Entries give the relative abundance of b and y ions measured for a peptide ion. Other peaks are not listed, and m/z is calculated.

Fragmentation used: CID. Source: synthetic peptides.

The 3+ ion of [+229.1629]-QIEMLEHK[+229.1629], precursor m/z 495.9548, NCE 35
257.171 78 y2(2+)
321.692 12 y3(2+)
358.229 6 b1
376.276 100 y1
378.234 13 y4(2+)
443.755 37 y5(2+)
471.313 12 b2
508.276 1 y6(2+)
513.335 85 y2
555.794 26 b7(2+)
564.818 31 y7(2+)
600.355 69 b3
642.377 35 y3
731.396 74 b4
755.461 12 y4
844.480 34 b5
973.523 49 b6

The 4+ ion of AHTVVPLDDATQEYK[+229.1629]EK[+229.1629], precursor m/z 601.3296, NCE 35
209.103 6 b2
303.174 3 b6(2+)
310.151 3 b3
376.276 41 y1
385.566 3 y5(3+)
409.219 6 b4
417.229 6 b8(2+)
428.252 9 y6(3+)
431.792 50 y3(2+)
461.934 24 y7(3+)
474.743 6 b9(2+)
485.613 3 y8(3+)
505.318 47 y2
508.288 32 b5
510.261 29 b10(2+)
513.323 88 y4(2+)
523.956 9 y9(3+)
560.785 50 b11(2+)
562.298 24 y10(3+)
577.845 100 y5(2+)
624.815 38 b12(2+)
632.344 29 y12(3+)
633.333 41 b15(3+)
641.874 82 y6(2+)
665.366 9 y13(3+)
676.348 47 b16(3+)
689.336 100 b13(2+)
692.398 68 y7(2+)
698.389 6 y14(3+)
718.425 18 b7
727.916 15 y8(2+)
732.072 6 y15(3+)
770.868 35 b14(2+)
777.758 9 y16(3+)
785.430 9 y9(2+)
833.452 15 b8
842.943 12 y10(2+)
948.479 6 b9
949.497 6 b15(2+)
1019.516 9 b10
1120.563 3 b11

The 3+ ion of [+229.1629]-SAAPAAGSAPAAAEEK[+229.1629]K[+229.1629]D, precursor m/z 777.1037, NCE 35
317.202 8 b1
388.239 17 b2
424.784 9 y3(2+)
459.276 32 b3
489.305 8 y4(2+)
491.303 4 y2
553.827 4 y5(2+)
556.329 2 b4
589.345 6 y6(2+)
624.864 6 y7(2+)
627.366 19 b5
660.382 7 y8(2+)
698.403 15 b6
708.909 54 y9(2+)
744.427 36 y10(2+)
755.425 100 b7
787.943 3 y11(2+)
816.454 20 y12(2+)
842.457 11 b8
848.561 7 y3
851.972 10 y13(2+)
887.491 10 y14(2+)
913.494 19 b9
920.004 10 b16(2+)
936.017 89 y15(2+)
971.536 12 y16(2+)
977.603 10 y4
1007.055 10 y17(2+)
1010.547 2 b10
1081.584 3 b11
1106.646 5 y5
1152.621 2 b12
1177.683 8 y6
1223.658 1 b13
1248.720 5 y7
1319.757 3 y8
1352.701 2 b14
1416.810 11 y9
1481.743 2 b15

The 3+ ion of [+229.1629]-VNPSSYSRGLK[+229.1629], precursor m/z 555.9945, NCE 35
188.642 3 y1(2+)
329.239 20 b1
351.745 2 y4(2+)
376.276 35 y1
395.261 3 y5(2+)
443.282 35 b2
476.793 5 y6(2+)
489.360 15 y2
520.309 9 y7(2+)
540.334 20 b3
546.381 83 y3
560.801 8 b8(2+)
563.825 3 y8(2+)
589.312 6 b9(2+)
612.351 32 y9(2+)
627.366 12 b4
645.854 8 b10(2+)
669.372 100 y10(2+)
714.398 22 b5
877.462 9 b6
964.494 6 b7
1223.695 3 y9

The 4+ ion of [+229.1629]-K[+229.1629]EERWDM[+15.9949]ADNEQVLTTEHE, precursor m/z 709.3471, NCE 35
285.119 10 y2
334.543 1 b4(3+)
358.739 5 b2(2+)
396.569 3 b5(3+)
414.162 4 y3
423.260 2 b3(2+)
434.912 21 b6(3+)
478.738 1 y8(2+)
483.924 1 b7(3+)
501.311 1 b4(2+)
507.603 2 b8(3+)
515.210 8 y4
543.259 2 y9(2+)
545.945 16 b9(3+)
583.959 10 b10(3+)
587.428 4 b1
600.281 4 y10(2+)
616.257 26 y5
626.973 18 b11(3+)
651.864 16 b6(2+)
657.794 5 y11(2+)
663.958 12 y16(3+)
669.660 100 b12(3+)
693.313 57 y12(2+)
716.471 1 b2
725.382 2 b7(2+)
729.341 35 y6
740.377 22 b14(3+)
760.900 3 b8(2+)
774.060 11 b15(3+)
818.414 14 b9(2+)
824.344 1 y14(2+)
828.410 21 y7
845.513 9 b3
850.756 6 b17(3+)
875.435 9 b10(2+)
896.443 2 b18(3+)
917.383 2 y15(2+)
939.956 16 b11(2+)
956.468 6 y8
995.434 5 y16(2+)
1003.986 41 b12(2+)
1053.520 18 b13(2+)
1085.511 1 y9
1110.062 4 b14(2+)
1199.554 4 y10
1532.653 1 y13

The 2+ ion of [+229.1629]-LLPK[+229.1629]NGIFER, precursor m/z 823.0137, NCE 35
304.162 1 y2
343.254 55 b1
451.230 3 y3
456.338 53 b2
512.850 2 b5(2+)
541.360 2 b6(2+)
546.822 1 y7(2+)
564.314 2 y4
595.348 55 y8(2+)
597.902 11 b7(2+)
621.336 7 y5
651.890 33 y9(2+)
671.437 4 b8(2+)
735.378 32 y6
910.649 5 b4
1024.692 8 b5
1081.713 2 b6
1092.636 4 y7
1189.689 100 y8
1194.797 5 b7
1302.773 44 y9
1341.866 3 b8
1470.908 36 b9